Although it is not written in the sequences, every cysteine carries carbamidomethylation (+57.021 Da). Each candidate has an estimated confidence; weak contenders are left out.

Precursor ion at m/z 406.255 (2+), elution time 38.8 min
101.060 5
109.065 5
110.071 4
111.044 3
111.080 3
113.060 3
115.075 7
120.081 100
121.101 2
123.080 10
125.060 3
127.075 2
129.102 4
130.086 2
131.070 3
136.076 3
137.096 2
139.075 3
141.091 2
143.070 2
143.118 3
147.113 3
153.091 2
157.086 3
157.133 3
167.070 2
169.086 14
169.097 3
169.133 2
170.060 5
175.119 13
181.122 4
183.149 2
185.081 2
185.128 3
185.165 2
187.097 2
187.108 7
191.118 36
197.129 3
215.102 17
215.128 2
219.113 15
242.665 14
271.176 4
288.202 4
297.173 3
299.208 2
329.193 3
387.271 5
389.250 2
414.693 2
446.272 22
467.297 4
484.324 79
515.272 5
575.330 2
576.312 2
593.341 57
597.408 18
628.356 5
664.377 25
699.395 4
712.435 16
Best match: VDIPVLR (prob. 99%)
Elemental formula: C37H66N10O10 | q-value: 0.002 | Residues whose order the peaks leave open: none
What each peak is: [(175.119, "y1"), (187.108, "a2"), (215.102, "b2"), (242.665, "y4^2"), (271.176, "y2-NH3"), (288.202, "y2"), (299.208, "y5^2"), (387.271, "y3"), (467.297, "y4-NH3"), (484.324, "y4"), (597.408, "y5"), (712.435, "y6")]

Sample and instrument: Cleaved with trypsin. MS2 spectra: HCD, acquired on Orbitrap Exploris 480.